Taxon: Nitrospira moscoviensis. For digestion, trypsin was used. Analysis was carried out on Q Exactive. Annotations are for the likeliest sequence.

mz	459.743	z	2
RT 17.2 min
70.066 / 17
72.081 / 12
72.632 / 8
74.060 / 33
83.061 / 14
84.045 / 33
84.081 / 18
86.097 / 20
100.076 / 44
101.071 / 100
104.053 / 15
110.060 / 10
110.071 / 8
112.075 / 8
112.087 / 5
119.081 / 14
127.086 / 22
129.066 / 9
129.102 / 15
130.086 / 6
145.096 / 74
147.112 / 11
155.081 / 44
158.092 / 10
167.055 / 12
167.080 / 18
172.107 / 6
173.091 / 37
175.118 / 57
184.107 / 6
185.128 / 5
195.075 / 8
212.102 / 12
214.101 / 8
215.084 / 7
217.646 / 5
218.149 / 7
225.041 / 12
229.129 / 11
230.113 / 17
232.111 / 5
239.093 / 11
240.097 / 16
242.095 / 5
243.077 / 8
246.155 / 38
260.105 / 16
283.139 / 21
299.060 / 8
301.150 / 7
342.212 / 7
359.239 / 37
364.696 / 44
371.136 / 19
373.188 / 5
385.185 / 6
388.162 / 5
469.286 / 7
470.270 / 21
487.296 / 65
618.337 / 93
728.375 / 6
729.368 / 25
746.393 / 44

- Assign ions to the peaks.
  y1 (175.118), y2 (246.155), y3 (359.239), y4 (487.296), y5 (618.337), y6 (746.393), b2 (173.091), b3 (301.150), y1-NH3 (158.092), y2-NH3 (229.129), y3-NH3 (342.212), y4-H2O (469.286), y4-NH3 (470.270), y6-NH3 (729.368), b2-H2O (155.081), b3-H2O (283.139), a2 (145.096), internal-LA (185.128), internal-TQ-H2O (212.102), internal-TQ (230.113), internal-QM-CO (232.111), internal-QM (260.105), internal-MQL (373.188), internal-QMQ (388.162), imm. T (74.060), imm. Q-NH3 (84.045), imm. L/I (86.097), imm. Q (101.071), imm. M (104.053), imm. R-NH3 (112.087)

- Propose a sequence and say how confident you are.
  ATQMQLAR
Certainty: very strong, 99%
Not ruled out: none close

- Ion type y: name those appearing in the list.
  y1, y2, y3, y4, y5 and y6.